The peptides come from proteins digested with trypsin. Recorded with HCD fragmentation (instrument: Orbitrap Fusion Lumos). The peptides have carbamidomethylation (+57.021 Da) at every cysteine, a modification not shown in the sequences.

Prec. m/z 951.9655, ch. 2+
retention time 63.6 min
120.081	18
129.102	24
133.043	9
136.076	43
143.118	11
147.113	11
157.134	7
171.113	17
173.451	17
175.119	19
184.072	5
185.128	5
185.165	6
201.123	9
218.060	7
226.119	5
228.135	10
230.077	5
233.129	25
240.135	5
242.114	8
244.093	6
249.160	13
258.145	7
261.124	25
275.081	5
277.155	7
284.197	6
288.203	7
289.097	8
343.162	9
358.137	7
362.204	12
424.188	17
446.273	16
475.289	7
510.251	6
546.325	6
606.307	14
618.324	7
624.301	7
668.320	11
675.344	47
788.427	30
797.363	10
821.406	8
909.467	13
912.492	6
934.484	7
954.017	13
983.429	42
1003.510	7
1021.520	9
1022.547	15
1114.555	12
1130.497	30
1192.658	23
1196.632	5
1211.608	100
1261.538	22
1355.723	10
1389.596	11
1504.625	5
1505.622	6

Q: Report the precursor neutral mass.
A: From (m/z − 1.00728) × 2 we get 1901.916 Da.

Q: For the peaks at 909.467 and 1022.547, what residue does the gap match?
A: The gap is 113.080, which matches leucine or isoleucine (L/I), residue mass 113.084.

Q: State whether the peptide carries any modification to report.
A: None.

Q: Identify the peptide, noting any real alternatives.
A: GTTCQYGLIDTFALSQK - 99%

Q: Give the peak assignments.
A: 120.081 F immonium, 129.102 y1-H2O, 133.043 C(cam) immonium, 136.076 Y immonium, 147.113 y1, 242.114 b3-H2O, 258.145 y2-NH3, 362.204 y3, 475.289 y4, 546.325 y5, 909.467 y8, 1022.547 y9, 1192.658 y11, 1355.723 y12
Likely interfering peptide: VALNDGAMFGEEGTGFMR [z=2] - 171.113 b2, 175.119 y1, 284.197 b3, 510.251 y4, 668.320 y6, 797.363 y7, 983.429 y9, 1130.497 y10, 1261.538 y11, 1389.596 y13, 1504.625 y14